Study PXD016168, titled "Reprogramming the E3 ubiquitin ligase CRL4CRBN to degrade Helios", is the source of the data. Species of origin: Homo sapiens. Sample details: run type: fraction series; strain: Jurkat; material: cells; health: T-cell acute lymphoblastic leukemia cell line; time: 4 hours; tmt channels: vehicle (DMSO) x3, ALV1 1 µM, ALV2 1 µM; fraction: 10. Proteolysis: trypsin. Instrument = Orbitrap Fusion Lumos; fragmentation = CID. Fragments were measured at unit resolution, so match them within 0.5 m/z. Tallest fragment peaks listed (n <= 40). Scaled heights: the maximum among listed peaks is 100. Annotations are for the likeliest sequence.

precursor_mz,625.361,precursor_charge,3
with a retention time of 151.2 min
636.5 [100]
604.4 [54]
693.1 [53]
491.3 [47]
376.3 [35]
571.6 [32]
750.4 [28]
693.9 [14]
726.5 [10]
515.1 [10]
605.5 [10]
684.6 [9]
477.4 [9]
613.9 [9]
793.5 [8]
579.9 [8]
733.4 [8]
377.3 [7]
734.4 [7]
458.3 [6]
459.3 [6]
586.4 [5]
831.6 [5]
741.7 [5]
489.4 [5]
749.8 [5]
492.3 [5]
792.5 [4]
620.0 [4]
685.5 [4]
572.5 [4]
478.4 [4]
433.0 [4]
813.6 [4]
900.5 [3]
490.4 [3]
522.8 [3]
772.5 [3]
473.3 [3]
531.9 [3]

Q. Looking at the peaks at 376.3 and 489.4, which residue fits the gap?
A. Gap 113.1: leucine or isoleucine (L/I), residue mass 113.1.

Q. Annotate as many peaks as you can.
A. 376.3 [y1]; 489.4 [y2]; 604.4 [y3]; 733.4 [y4]; 772.5 [b5]; 900.5 [b6]; 515.1 [b7++]; 571.6 [b8++]; 693.1 [b10++]; 684.6 [b10-H2O++]; 377.3 [y1 isotope]; 605.5 [y3 isotope]

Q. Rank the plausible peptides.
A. [+229.1629]-VDQLSQQLEDLK[+229.1629]
Chance of being right: 99%

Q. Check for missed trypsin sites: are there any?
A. The peptide contains none.